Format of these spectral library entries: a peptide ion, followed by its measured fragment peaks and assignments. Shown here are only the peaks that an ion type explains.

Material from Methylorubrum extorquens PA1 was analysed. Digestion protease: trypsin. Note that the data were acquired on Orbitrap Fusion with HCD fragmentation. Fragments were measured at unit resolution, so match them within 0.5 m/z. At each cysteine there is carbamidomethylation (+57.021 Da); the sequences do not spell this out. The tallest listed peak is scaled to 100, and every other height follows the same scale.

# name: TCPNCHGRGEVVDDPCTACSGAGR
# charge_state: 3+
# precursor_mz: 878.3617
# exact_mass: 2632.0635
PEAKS
234.09	11% [a_2]
262.06	32% [b_2]
518.88	21% [y_10 2+]
585.22	20% [b_10 2+]
607.34	11% [y_6]
634.85	38% [b_11 2+]
678.39	12% [y_7]
684.60	13% [b_12 2+]
742.05	21% [b_13 2+]
791.62	81% [y_22 3+]
799.48	88% [b_14 2+]
845.00	14% [y_23 3+]
847.91	13% [b_15 2+]
872.75	30% [precursor-H2O 3+]
919.16	7% [b_16-H2O 2+]
932.50	8% [y_18 2+]
1036.59	72% [y_10]
1037.62	19% [y_10 13C]
1081.05	10% [y_20 2+]
1138.33	10% [y_21 2+]
1151.46	19% [y_11]
1177.83	13% [y_22-H2O 2+]
1186.68	100% [y_22 2+]
1266.58	15% [y_12 or y_23 2+]
How sure: 0.99